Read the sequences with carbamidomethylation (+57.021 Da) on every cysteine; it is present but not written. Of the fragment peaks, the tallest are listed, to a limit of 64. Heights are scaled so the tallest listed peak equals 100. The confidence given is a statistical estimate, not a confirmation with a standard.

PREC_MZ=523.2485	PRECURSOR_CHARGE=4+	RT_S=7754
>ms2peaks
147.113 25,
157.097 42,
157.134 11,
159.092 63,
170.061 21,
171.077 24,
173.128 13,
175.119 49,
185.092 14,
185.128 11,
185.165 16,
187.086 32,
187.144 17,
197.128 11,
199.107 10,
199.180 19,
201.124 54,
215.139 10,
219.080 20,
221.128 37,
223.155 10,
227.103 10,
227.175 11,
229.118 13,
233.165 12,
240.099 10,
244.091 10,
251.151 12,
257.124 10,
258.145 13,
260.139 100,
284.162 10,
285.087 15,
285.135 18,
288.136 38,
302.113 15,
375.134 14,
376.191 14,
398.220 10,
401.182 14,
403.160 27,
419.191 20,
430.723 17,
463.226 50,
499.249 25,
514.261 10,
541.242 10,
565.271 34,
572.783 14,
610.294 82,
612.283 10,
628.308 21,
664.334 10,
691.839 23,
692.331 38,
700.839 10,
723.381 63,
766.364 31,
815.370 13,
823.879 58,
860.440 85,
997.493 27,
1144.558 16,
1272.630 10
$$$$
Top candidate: GVTWDMQQFHHLFSSNR, 99%
Modified residues: none; Molecular formula: C93H132N28O26S; Monoisotopic mass: 2088.9588 Da; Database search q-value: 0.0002; Protein: Choline/carnitine acyltransferase domain-containing protein (CELE_T20B3.1, A0A486WVT5); Precursor neutral mass: 2088.965 Da; Order not fixed by the main ion series: G1-V2, S15-N16
Identified fragments:
175.119: y1
376.191: y3
463.226: y4
610.294: y5
723.381: y6
860.440: y7
430.723: y7^2
997.493: y8
499.249: y8^2
1144.558: y9
572.783: y9^2
1272.630: y10
700.839: y11^2
766.364: y12^2
823.879: y13^2
157.097: b2
258.145: b3
628.308: y10-NH3^2
691.839: y11-H2O^2
692.331: y11-NH3^2
815.370: y13-NH3^2
541.242: b5-H2O
173.128: internal VT-CO
201.124: internal VT
223.155: internal HL-CO
251.151: internal HL
257.124: internal QQ
260.139: internal TW-CO
285.135: internal FH
288.136: internal TW
302.113: internal WD
375.134: internal DMQ
398.220: internal HLF
403.160: internal TWD
159.092: imm. W

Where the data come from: Species in the dataset: Caenorhabditis elegans and Homo sapiens. The protein sample was treated with trypsin for digestion. Acquired on Q Exactive HF with HCD.